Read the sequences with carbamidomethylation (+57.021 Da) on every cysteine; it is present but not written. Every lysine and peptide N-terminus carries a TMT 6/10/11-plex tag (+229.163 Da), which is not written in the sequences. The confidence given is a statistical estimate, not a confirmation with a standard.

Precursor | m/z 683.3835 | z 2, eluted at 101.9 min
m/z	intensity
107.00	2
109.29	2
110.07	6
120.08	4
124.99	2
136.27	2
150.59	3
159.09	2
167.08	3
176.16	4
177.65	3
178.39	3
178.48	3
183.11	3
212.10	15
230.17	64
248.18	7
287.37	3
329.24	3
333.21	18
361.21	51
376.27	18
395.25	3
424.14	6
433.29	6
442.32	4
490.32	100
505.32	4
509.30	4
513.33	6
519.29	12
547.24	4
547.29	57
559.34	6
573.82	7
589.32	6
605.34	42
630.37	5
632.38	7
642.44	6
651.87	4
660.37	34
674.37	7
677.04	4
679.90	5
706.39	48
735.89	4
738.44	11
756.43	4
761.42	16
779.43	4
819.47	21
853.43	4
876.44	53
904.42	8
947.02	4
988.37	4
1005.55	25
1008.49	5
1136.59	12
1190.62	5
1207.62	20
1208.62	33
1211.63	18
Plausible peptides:
* MWITN[Deamidated]GGK (secure, 99%)
Mods: deamidation on N5 | Chemical formula: C56[13C]8H102N12[15N]2O16S | Mass error: -0.3 ppm | Intensity explained: 67% | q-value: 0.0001 | Organism: Felis catus | Precursor neutral mass: 1364.752 Da
Fragment ions: 376.27 [y1]; 433.29 [y2]; 490.32 [y3]; 605.34 [y4]; 706.39 [y5]; 819.47 [y6]; 1005.55 [y7]; 361.21 [b1]; 547.29 [b2]; 660.37 [b3]; 761.42 [b4]; 876.44 [b5]; 333.21 [a1]; 519.29 [a2]; 632.38 [a3]; 674.37 [precursor-H2O++]; 159.09 [imm W]; 230.17 [whole tag]

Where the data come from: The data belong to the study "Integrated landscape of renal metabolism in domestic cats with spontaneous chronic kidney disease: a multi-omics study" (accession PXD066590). The sample was obtained from Felis catus. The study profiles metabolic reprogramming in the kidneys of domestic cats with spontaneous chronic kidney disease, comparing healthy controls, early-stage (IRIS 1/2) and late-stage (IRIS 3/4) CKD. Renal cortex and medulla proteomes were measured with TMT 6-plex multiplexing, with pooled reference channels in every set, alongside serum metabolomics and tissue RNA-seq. Sample conditions: material: kidney cortex. Enzyme used for proteolysis: trypsin. Instrument = Orbitrap Fusion Lumos.